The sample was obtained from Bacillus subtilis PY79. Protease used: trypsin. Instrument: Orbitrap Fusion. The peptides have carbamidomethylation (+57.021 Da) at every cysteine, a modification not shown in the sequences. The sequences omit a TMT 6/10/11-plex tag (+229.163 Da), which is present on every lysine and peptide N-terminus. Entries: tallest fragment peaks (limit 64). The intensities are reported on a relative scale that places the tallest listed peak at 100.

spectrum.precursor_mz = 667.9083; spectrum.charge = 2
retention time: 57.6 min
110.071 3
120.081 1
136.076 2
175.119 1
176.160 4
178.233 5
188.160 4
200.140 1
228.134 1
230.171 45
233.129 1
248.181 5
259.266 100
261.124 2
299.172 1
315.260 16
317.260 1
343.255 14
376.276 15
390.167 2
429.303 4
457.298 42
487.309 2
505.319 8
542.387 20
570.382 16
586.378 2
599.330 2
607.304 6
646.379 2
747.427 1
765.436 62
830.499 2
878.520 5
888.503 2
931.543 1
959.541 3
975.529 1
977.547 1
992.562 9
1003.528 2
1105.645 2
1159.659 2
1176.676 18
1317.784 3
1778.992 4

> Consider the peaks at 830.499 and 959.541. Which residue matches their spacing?
Taking the difference yields 129.042, in agreement with glutamate (E), residue mass 129.043.

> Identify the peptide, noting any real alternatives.
INIPYEK
Est. probability: 98%
Other possibilities: none found

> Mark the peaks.
y1 376.28 | y2 505.32 | y4 765.44 | y5 878.52 | y6 992.56 | b1 343.26 | b2 457.30 | b3 570.38 | b5 830.50 | b6 959.54 | y2-18 487.31 | y4-18 747.43 | y6-17 975.53 | a1 315.26 | a2 429.30 | a3 542.39 | a6 931.54 | internal-NI-28 200.14 | internal-NI 228.13 | internal-PY-28 233.13 | internal-PY 261.12 | internal-PYE 390.17 | Y immonium 136.08 | cleaved tag 230.17